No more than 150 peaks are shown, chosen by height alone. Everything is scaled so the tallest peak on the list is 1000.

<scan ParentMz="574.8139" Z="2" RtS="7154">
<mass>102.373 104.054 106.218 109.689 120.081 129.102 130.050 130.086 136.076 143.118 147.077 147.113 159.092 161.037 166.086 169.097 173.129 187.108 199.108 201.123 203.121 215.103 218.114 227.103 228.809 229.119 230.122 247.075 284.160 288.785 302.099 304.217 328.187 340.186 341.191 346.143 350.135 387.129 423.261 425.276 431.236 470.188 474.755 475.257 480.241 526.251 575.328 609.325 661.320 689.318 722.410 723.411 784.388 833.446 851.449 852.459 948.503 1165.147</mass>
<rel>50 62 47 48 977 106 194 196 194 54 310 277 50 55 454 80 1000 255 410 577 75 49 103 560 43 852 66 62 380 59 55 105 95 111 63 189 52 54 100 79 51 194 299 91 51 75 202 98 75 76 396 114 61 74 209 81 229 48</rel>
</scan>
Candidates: {"SIPELADYIK": "very high"}
Modified residues: none
Calculated mass: 1147.6125 Da
Matched intensity: 40%
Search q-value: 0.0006
Source protein: Fermitin family homolog 2 (FERMT2, Q96AC1)
Protein positions: 371-380
Observed mass: 1147.613 Da
Peptide ends: one end was not made by the enzyme
Fragment ions:
173.129	a2
201.123	b2
722.410	y6
474.755	y8^2
147.113	y1
948.503	y8
851.449	y7
130.086	y1-NH3
136.076	imm. Y
723.411	y6 M+1
340.186	internal IPE
129.102	y1-H2O
423.261	y3
609.325	y5
475.257	y8^2 M+1
852.459	y7 M+1
689.318	internal PELADY
526.251	internal PELAD
833.446	y7-H2O
350.135	internal ADY

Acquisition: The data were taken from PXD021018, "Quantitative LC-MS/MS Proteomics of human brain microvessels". The sample is from Homo sapiens. Recorded for this sample: material: brain microvessels; extract: tryptic peptides (FASP). Cleavage enzyme: trypsin. Instrument: Q Exactive HF (fragmentation by HCD).